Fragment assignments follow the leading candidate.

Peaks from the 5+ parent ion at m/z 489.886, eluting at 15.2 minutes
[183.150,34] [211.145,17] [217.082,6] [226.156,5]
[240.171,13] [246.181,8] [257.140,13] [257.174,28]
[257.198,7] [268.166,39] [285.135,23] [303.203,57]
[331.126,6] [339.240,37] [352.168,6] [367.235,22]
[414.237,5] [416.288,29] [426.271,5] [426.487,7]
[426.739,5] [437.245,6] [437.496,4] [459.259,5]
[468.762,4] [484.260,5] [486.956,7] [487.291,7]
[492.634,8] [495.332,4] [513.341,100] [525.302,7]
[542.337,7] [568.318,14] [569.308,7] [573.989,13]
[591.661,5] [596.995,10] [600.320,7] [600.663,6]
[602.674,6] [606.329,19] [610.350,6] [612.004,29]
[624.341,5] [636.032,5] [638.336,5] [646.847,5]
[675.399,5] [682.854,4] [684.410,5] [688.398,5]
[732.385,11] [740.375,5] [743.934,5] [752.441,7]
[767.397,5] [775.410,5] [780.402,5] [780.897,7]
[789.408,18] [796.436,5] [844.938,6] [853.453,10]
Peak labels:
y2 +VK: 246.181
y3 +G: 303.203
y4 +I: 416.288
y5 +P: 513.341
y5++: 257.174
b2 +KK: 257.198
b13++: 752.441
b15+++ +TD: 573.989
b16+++ +N: 612.004
b2-NH3: 240.171
b3-NH3: 339.240
b5-NH3: 525.302
b12-NH3++: 675.399
b13-NH3++: 743.934
internal PI-CO: 183.150
internal PI: 211.145
internal TD: 217.082
internal PIG: 268.166
internal TDN: 331.126
internal VPIG: 367.235
internal KVAD: 414.237
Call: KKVADKQIRIEGHTDNVPIGVK
Confidence: highly likely
PTMs: none | Elemental formula: C107H185N33O32 | Calculated mass: 2444.3863 Da | Backbone bonds with an ion: 8 of 21 | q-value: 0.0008 | Protein's organism: Nitrospira moscoviensis | Residues whose order the peaks leave open: V3-H13, T14-D15, V21-K22

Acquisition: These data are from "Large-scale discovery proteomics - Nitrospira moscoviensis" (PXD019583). The biological material was derived from Nitrospira moscoviensis. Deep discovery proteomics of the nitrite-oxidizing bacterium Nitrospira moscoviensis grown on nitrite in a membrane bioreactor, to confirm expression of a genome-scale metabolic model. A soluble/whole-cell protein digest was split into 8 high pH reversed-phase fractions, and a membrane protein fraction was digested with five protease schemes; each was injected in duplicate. Experimental condition: strain: M-1; genome: NZ_CP011801.1; material: cells; medium: NOB mineral salts medium with nitrite; setting: membrane bioreactor, steady state; extract: membrane protein fraction (DDM solubilised). Proteins were digested with chymotrypsin. Acquisition instrument: Q Exactive.